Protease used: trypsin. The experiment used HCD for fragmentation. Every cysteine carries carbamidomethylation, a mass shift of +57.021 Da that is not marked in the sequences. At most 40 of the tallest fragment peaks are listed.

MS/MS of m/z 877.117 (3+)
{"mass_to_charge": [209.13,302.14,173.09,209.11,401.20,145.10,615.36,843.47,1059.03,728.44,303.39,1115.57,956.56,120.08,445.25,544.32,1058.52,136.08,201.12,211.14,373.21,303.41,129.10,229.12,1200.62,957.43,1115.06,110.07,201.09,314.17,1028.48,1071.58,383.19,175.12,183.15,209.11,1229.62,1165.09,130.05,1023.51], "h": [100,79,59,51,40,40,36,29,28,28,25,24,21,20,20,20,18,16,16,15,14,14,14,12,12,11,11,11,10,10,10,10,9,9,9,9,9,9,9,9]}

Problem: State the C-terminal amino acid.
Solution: R, arginine.

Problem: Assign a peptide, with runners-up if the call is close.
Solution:
* TAEVIAEIQCADKEDIDIAVQAAR: high, 99%

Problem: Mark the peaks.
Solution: 145.10 = a2, 173.09 = b2, 175.12 = y1, 201.09 = internal-AE, 201.12 = internal-EV-CO, 229.12 = internal-EV, 302.14 = b3, 314.17 = internal-IAE, 373.21 = a4, 383.19 = b4-H2O, 401.20 = b4, 445.25 = y4, 544.32 = y5, 615.36 = y6, 728.44 = y7, 843.47 = y8, 956.56 = y9, 1058.52 = y19^2, 1059.03 = y19^2 iso1, 1071.58 = y10, 1115.06 = y20^2, 1115.57 = y20^2 iso1, 1200.62 = y11

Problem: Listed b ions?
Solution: b2, b3 and b4.

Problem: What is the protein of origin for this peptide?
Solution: aldehyde dehydrogenase (NAD(+)) (Q4QPQ0), residues 107 to 130 (not unique: other genes encoding it, 2).

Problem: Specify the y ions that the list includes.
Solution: y1, y4, y5, y6, y7, y8, y9, y10, y11, y19 and y20.

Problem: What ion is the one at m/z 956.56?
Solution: The signal at m/z 956.56 corresponds to y9, namely the last 9 residues (IDIAVQAAR), charge 1+.